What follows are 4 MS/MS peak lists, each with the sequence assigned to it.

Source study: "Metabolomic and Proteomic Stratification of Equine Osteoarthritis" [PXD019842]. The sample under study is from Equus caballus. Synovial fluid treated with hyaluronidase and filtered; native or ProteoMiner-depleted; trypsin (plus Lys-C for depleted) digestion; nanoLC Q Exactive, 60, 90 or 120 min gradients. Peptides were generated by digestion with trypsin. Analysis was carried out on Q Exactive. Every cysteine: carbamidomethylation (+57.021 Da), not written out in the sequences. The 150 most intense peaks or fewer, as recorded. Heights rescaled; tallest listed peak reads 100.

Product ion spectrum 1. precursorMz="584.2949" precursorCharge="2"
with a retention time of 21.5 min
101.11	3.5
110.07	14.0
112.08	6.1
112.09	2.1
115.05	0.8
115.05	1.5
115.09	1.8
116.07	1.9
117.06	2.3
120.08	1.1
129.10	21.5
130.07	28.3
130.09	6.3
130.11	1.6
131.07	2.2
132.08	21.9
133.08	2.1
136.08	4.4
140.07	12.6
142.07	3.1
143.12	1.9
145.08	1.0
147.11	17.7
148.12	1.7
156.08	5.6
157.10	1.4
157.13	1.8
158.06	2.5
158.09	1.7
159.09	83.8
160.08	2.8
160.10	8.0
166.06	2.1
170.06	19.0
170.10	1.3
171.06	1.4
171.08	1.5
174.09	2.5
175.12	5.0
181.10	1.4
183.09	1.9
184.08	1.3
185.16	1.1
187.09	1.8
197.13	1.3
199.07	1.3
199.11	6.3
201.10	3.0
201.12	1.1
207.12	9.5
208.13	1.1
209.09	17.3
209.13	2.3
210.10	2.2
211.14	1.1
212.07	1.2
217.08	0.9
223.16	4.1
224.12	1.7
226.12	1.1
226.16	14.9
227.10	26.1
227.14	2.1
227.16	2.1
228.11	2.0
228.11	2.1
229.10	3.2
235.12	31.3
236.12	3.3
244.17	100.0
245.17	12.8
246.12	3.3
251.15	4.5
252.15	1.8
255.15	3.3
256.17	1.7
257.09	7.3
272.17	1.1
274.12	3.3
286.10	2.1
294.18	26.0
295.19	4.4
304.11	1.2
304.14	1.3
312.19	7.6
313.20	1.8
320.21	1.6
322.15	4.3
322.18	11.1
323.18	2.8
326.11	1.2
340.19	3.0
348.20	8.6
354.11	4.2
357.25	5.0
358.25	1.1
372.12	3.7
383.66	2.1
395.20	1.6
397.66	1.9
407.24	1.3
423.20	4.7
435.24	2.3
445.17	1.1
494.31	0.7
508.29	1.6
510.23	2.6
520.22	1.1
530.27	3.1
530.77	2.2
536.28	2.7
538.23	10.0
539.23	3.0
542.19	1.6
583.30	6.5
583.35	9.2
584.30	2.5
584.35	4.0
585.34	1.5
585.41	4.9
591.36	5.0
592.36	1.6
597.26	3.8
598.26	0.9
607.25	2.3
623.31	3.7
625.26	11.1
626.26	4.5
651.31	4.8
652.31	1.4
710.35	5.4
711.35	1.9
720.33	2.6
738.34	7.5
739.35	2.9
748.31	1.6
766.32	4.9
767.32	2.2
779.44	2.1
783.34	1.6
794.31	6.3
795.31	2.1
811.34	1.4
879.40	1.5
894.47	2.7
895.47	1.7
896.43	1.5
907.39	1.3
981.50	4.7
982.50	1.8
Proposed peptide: WSDTSPHIPK
Reliability: 99%
Molecular formula: C53H78N14O16 | Backbone bonds with an ion: 8 of 9 | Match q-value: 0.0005 | Protein match: Plasminogen (PLG, A0A9L0SQ87)
Fragment matches:
m/z 101.11: immonium K
m/z 110.07: immonium H
m/z 129.10: y1-H2O
m/z 130.09: y1-NH3
m/z 130.11: y1-H2O 13C
m/z 147.11: y1
m/z 148.12: y1 13C
m/z 159.09: immonium W
m/z 160.10: immonium W 13C
m/z 226.16: y2-H2O
m/z 227.14: y2-NH3
m/z 227.16: y2-H2O 13C
m/z 244.17: y2
m/z 245.17: y2 13C
m/z 246.12: a2
m/z 274.12: b2
m/z 286.10: internal SDT-H2O
m/z 304.11: internal SDT
m/z 304.14: internal SPH-H2O
m/z 322.15: internal SPH
m/z 348.20: internal PHI
m/z 357.25: y3
m/z 358.25: y3 13C
m/z 423.20: internal TSPH
m/z 435.24: internal SPHI
m/z 494.31: y4
m/z 591.36: y5
m/z 592.36: y5 13C
m/z 779.44: y7
m/z 783.34: a7
m/z 811.34: b7
m/z 894.47: y8
m/z 895.47: y8 13C
m/z 981.50: y9
m/z 982.50: y9 13C

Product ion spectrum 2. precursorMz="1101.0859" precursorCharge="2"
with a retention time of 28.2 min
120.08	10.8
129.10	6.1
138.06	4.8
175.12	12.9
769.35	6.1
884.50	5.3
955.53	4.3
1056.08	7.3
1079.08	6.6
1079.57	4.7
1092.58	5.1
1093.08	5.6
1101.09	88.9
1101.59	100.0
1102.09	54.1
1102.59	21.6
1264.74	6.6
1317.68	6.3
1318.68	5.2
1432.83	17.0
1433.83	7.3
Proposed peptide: FCGTFRPAPLVAPGNQVTLR
Reliability: 90%
Molecular formula: C99H157N29O26S | Backbone bonds with an ion: 5 of 19 | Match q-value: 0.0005 | Protein match: Procollagen C-endopeptidase enhancer (PCOLCE, F6WZ69)
Fragment matches:
m/z 120.08: immonium F
m/z 175.12: y1
m/z 769.35: b6
m/z 884.50: y8
m/z 955.53: y9
m/z 1092.58: precursor-NH3^2
m/z 1093.08: precursor-NH3^2 13C
m/z 1101.09: precursor^2
m/z 1101.59: precursor^2 13C
m/z 1102.09: precursor^2 13C2
m/z 1102.59: precursor^2 13C3
m/z 1264.74: y12
m/z 1317.68: b12
m/z 1318.68: b12 13C
m/z 1432.83: y14
m/z 1433.83: y14 13C

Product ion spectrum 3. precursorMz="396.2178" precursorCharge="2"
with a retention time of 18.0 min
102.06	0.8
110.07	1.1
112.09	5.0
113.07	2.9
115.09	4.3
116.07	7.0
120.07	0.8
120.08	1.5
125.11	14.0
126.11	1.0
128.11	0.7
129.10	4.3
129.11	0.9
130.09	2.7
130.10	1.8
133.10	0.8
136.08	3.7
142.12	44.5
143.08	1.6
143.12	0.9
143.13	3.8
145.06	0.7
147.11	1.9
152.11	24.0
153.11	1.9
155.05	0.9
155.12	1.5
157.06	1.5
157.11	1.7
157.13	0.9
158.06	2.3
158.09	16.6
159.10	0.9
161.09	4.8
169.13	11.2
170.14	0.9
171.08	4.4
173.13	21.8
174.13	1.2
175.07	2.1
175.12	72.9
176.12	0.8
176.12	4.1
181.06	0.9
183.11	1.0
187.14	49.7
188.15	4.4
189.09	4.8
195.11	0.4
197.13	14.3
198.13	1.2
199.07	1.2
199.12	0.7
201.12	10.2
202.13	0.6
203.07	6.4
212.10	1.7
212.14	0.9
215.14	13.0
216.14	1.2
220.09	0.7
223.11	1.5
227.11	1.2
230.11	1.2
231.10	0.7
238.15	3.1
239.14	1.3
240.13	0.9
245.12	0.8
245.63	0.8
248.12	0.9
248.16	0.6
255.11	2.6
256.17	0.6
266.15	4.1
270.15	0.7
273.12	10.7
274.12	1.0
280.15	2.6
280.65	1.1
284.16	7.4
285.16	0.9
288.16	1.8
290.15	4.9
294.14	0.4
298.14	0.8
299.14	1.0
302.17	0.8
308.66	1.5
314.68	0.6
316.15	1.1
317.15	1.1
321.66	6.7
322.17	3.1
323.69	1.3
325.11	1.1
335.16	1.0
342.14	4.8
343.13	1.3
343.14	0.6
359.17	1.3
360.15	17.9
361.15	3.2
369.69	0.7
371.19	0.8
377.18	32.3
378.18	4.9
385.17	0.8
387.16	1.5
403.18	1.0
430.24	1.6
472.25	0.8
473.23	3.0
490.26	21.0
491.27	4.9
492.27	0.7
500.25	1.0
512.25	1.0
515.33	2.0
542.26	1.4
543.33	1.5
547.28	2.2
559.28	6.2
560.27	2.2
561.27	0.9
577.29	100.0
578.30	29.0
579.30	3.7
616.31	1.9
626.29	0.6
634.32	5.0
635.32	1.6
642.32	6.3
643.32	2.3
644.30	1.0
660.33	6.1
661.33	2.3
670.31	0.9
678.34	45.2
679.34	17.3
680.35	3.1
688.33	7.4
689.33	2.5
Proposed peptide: LTSLSDR
Reliability: 99%
Molecular formula: C32H58N10O13 | Backbone bonds with an ion: 6 of 6 | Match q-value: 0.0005 | Protein match: C4a anaphylatoxin (LOC100059239, A0A9L0R7H5)
Fragment matches:
m/z 112.09: immonium R-NH3
m/z 129.11: immonium R
m/z 157.11: y1-H2O
m/z 158.09: y1-NH3
m/z 159.10: y1-NH3 13C
m/z 161.09: internal TS-CO
m/z 171.08: internal TS-H2O
m/z 173.13: internal SL-CO
m/z 174.13: internal SL-CO 13C
m/z 175.07: internal SD-CO
m/z 175.12: y1
m/z 176.12: y1 13C
m/z 183.11: internal SL-H2O
m/z 187.14: a2
m/z 188.15: a2 13C
m/z 189.09: internal TS
m/z 197.13: b2-H2O
m/z 198.13: b2-H2O 13C
m/z 201.12: internal SL
m/z 202.13: internal SL 13C
m/z 203.07: internal SD
m/z 215.14: b2
m/z 216.14: b2 13C
m/z 245.63: y4^2
m/z 270.15: internal SLS-H2O
m/z 273.12: y2-NH3
m/z 274.12: y2-NH3 13C
m/z 280.15: y5-H2O^2
m/z 280.65: y5-H2O^2 13C
m/z 284.16: b3-H2O
m/z 285.16: b3-H2O 13C
m/z 288.16: internal SLS
m/z 290.15: y2
m/z 298.14: internal LSD-H2O
m/z 302.17: b3
m/z 316.15: internal LSD
m/z 359.17: y3-H2O
m/z 360.15: y3-NH3
m/z 361.15: y3-NH3 13C
m/z 377.18: y3
m/z 378.18: y3 13C
m/z 403.18: internal SLSD
m/z 472.25: y4-H2O
m/z 473.23: y4-NH3
m/z 490.26: y4
m/z 491.27: y4 13C
m/z 492.27: y4 13C2
m/z 559.28: y5-H2O
m/z 560.27: y5-NH3
m/z 561.27: y5-NH3 13C
m/z 577.29: y5
m/z 578.30: y5 13C
m/z 579.30: y5 13C2
m/z 660.33: y6-H2O
m/z 661.33: y6-H2O 13C
m/z 678.34: y6
m/z 679.34: y6 13C
m/z 680.35: y6 13C2

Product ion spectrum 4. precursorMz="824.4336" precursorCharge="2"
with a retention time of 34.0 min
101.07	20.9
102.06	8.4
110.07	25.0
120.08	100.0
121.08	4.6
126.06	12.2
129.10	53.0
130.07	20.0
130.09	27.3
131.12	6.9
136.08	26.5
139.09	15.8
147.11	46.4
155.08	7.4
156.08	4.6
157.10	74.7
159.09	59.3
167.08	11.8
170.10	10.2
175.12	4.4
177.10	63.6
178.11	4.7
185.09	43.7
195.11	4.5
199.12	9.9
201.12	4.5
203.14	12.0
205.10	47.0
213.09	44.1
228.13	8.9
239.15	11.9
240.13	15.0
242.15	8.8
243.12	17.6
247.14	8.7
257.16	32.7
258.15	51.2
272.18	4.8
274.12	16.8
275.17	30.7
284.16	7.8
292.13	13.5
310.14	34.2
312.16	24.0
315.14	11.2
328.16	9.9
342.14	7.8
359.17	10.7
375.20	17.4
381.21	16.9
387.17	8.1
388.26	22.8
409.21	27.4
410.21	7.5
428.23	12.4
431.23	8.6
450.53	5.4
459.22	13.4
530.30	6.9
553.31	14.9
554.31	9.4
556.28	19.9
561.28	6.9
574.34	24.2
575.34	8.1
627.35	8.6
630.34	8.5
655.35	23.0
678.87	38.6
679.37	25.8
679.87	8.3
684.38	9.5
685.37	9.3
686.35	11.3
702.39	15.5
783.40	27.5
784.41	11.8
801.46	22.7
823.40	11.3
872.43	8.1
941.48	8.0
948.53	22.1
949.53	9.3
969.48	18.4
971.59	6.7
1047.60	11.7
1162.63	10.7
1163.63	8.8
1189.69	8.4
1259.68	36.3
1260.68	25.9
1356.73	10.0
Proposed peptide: GFSPPDVFVQWLQK
Reliability: 99%
Molecular formula: C80H114N18O20 | Backbone bonds with an ion: 12 of 13 | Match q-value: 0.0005 | Protein match: Ig mu chain C region (IGHM, A0A3Q2H908)
Fragment matches:
m/z 101.07: immonium Q
m/z 120.08: immonium F
m/z 121.08: immonium F 13C
m/z 129.10: y1-H2O
m/z 130.09: y1-NH3
m/z 147.11: y1
m/z 157.10: internal SP-CO
m/z 159.09: immonium W
m/z 167.08: internal SP-H2O
m/z 177.10: a2
m/z 178.11: a2 13C
m/z 185.09: internal SP
m/z 195.11: internal PP
m/z 205.10: b2
m/z 213.09: internal PD
m/z 228.13: internal VQ
m/z 242.15: internal LQ
m/z 247.14: internal VF
m/z 257.16: y2-H2O
m/z 258.15: y2-NH3
m/z 274.12: b3-H2O
m/z 275.17: y2
m/z 292.13: b3
m/z 310.14: internal PPD
m/z 312.16: internal PDV
m/z 315.14: internal QW
m/z 375.20: internal FVQ
m/z 388.26: y3
m/z 409.21: internal PPDV
m/z 410.21: internal PPDV 13C
m/z 428.23: internal QWL
m/z 459.22: internal PDVF
m/z 556.28: internal PPDVF
m/z 561.28: internal FVQW
m/z 574.34: y4
m/z 575.34: y4 13C
m/z 630.34: y10^2
m/z 655.35: internal PPDVFV
m/z 678.87: y11^2
m/z 679.37: y11^2 13C
m/z 679.87: y11^2 13C2
m/z 685.37: y5-NH3
m/z 686.35: internal PDVFVQ
m/z 702.39: y5
m/z 801.46: y6
m/z 948.53: y7
m/z 949.53: y7 13C
m/z 1047.60: y8
m/z 1162.63: y9
m/z 1163.63: y9 13C
m/z 1259.68: y10
m/z 1260.68: y10 13C
m/z 1356.73: y11